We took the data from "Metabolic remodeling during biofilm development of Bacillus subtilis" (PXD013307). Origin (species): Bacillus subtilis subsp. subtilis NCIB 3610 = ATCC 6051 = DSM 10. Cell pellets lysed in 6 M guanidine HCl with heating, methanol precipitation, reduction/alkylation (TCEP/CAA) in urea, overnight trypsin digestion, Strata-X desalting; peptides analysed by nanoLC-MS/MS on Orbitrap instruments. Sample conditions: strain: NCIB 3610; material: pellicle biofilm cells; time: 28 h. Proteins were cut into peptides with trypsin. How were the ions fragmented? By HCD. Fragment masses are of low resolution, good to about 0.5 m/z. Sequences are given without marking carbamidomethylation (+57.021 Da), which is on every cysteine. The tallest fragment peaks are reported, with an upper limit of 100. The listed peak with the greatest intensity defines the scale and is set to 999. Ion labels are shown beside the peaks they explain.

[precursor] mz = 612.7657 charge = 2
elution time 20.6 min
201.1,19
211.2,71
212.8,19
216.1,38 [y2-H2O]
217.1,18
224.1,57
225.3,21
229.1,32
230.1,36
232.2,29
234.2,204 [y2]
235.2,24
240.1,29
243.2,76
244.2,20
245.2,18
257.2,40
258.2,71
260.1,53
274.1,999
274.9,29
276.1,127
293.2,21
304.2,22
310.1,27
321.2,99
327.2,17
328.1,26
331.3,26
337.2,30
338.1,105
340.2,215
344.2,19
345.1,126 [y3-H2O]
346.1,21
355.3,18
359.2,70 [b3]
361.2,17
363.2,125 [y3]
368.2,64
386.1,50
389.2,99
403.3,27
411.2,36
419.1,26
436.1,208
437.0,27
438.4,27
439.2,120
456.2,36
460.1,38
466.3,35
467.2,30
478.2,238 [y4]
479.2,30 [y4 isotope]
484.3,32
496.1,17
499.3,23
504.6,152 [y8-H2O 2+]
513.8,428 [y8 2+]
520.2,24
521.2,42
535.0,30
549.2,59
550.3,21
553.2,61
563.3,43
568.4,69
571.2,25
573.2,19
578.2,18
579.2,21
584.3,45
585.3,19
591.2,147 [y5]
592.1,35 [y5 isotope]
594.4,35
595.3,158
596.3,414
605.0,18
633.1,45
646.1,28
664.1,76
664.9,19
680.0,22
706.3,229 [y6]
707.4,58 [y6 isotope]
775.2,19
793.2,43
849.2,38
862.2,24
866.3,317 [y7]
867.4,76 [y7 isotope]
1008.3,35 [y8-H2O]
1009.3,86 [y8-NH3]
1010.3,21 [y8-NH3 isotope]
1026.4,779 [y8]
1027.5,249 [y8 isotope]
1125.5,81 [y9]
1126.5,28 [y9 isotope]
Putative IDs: {"VVCCDIDESK": "99%"}
Elemental formula: C48H81N13O20S2; Calculated mass: 1223.5162 Da; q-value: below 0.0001